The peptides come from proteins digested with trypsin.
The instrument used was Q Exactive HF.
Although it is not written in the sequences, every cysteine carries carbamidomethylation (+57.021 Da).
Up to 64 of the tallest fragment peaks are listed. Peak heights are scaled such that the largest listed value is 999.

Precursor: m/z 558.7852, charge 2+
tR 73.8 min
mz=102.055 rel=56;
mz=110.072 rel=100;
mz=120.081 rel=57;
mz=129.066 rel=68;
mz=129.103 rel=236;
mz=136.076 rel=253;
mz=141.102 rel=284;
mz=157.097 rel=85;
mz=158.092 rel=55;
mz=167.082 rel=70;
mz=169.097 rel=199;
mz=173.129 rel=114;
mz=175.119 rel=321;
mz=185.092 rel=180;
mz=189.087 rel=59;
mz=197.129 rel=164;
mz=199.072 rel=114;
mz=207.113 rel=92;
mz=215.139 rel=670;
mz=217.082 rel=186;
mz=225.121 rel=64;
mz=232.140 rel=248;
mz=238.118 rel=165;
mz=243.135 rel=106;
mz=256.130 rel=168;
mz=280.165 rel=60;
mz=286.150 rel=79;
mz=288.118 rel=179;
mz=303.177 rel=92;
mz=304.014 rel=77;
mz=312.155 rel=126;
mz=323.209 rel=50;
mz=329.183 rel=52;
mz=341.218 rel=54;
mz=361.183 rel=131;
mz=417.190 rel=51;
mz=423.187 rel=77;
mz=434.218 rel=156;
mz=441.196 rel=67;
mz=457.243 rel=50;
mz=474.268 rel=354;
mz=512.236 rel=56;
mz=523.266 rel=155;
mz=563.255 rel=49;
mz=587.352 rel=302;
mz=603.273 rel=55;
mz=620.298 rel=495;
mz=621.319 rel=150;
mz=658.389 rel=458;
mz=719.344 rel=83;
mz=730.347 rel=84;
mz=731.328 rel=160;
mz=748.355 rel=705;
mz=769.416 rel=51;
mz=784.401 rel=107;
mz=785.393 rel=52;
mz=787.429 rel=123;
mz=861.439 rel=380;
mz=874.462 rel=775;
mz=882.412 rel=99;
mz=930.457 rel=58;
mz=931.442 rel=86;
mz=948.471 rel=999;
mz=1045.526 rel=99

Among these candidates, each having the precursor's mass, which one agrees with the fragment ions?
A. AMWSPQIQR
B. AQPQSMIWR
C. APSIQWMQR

APSIQWMQR, labeled C. The b and y ions that match come to 4 for A, 4 for B and 11 for C.

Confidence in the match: secure, 99%
Matched peaks: 948.47 y7, 748.36 y5, 620.30 y4, 861.44 y6, 175.12 y1, 141.10 a2, 169.10 b2, 185.09 int(PS), 256.13 b3, 238.12 b3-H2O, 731.33 y5-NH3, 434.22 y3, 523.27 y8^2+, 1045.53 y8, 303.18 y2, 931.44 y7-NH3, 157.10 int(PS-CO), 286.15 y2-NH3, 167.08 int(PS-H2O), 930.46 y7-H2O, 603.27 y4-NH3, 158.09 y1-NH3, 329.18 int(SIQ), 417.19 y3-NH3
Apparently also in the isolation window: EISEAILEGR (2+, m/z 558.80): 232.14 y2, 243.14 b2, 361.18 y3, 474.27 y4, 587.35 y5, 658.39 y6, 787.43 y7, 874.46 y8